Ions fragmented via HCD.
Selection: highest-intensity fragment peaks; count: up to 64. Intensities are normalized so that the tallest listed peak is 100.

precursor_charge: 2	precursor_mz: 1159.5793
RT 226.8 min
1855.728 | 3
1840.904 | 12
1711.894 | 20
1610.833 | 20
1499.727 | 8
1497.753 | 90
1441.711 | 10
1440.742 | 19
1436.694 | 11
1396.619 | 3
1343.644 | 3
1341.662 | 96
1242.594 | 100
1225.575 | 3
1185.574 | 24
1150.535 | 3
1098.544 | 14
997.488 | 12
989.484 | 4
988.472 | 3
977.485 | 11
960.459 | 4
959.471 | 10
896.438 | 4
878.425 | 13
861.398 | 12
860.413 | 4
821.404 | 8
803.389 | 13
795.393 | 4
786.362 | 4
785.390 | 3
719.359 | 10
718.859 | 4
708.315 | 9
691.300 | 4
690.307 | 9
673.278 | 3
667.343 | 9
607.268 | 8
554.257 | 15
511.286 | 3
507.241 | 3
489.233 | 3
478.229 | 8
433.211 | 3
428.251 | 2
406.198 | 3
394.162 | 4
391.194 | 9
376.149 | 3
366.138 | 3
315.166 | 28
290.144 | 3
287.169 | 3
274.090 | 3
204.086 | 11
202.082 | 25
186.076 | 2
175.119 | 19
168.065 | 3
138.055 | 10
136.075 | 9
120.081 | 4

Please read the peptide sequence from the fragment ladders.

Precursor m/z 1159.5793 at 2+ works out to 2317.144 Da neutral mass.

y ladder (C-terminus first), start = water + proton (19.018):
y1 175.119: +156.101 = R
y2 290.144: +115.025 = D
y3 391.194: +101.050 = T
y4 554.257: +163.063 = Y
y5 667.343: +113.086 = L/I
y6 795.393: +128.050 = Q
y7 896.438: +101.045 = T
y8 997.488: +101.050 = T
y9 1098.544: +101.056 = T
y10 1185.574: +87.030 = S
y11 1242.594: +57.020 = G
y12 1341.662: +99.068 = V
y13 1440.742: +99.080 = V
y14 1497.753: +57.011 = G
y15 1610.833: +113.080 = L/I
y16 1711.894: +101.061 = T
From the last y ion to the whole peptide (MH+): 606.26 = a stretch of undetermined residues

b series, N-terminal end first, starting from the mass of a proton (1.007):
b2 202.082: +201.075 = a gap that fits N + S (order open)
b3 315.166: +113.084 = L/I
b4 478.229: +163.063 = Y
b5 607.268: +129.039 = E
b6 708.315: +101.047 = T
b7 821.404: +113.089 = L/I
b8 878.425: +57.021 = G
b9 977.485: +99.060 = V

The steps fix {201.075}LYETLGVVGSTTTQLYTDR, where a mass stands for residues that they leave open. Leu and Ile weigh the same, so both are written L.

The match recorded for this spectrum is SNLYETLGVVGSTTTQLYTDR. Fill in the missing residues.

SN weighs 201.075, for the gap of 201.075.
Total: 2317.144 Da calculated, 2317.144 Da from the precursor.

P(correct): 0.99
Explained peaks: {"y1": 175.119, "y2": 290.144, "y3": 391.194, "y4": 554.257, "y5": 667.343, "y6": 795.393, "y7": 896.438, "y8": 997.488, "y9": 1098.544, "y10": 1185.574, "y11": 1242.594, "y12": 1341.662, "y13": 1440.742, "y14": 1497.753, "y15": 1610.833, "y16": 1711.894, "y17": 1840.904, "b2": 202.082, "b3": 315.166, "b4": 478.229, "b5": 607.268, "b6": 708.315, "b7": 821.404, "b8": 878.425, "b9": 977.485, "y11-NH3": 1225.575, "b6-H2O": 690.307, "b6-NH3": 691.300, "b7-H2O": 803.389, "b8-H2O": 860.413, "b8-NH3": 861.398, "b9-H2O": 959.471, "b9-NH3": 960.459, "a3": 287.169, "internal-YET-H2O": 376.149, "internal-YET": 394.162, "internal-LYE": 406.198, "internal-LYET": 507.241, "Y immonium": 136.075}